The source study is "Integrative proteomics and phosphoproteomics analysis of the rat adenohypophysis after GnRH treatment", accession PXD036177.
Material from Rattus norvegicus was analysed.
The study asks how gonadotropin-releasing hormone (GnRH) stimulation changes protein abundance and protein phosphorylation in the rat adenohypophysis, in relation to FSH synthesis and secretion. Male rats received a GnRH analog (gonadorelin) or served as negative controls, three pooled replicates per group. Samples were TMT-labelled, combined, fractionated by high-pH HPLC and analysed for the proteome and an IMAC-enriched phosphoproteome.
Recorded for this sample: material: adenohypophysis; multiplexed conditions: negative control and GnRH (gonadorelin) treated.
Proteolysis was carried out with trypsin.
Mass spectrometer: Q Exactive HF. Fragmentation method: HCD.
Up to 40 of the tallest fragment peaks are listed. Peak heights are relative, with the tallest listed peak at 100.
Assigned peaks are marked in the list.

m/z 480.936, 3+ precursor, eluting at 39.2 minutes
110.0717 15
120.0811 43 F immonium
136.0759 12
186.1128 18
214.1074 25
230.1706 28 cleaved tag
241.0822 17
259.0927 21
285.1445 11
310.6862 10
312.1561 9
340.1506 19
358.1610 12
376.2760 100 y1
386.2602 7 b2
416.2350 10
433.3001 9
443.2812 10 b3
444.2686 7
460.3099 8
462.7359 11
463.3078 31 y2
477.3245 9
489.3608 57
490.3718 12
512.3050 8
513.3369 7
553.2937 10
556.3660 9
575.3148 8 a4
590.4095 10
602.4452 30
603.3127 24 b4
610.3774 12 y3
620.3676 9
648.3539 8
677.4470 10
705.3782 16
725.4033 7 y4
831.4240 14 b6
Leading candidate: (+229.16)-GVGC(+57.02)LDFSK(+229.16) - 0.99
Modifications: a TMT 6/10/11-plex tag on the N-terminus, carbamidomethylation on C4 and a TMT 6/10/11-plex tag on K9 | Bonds covered: 7 of 8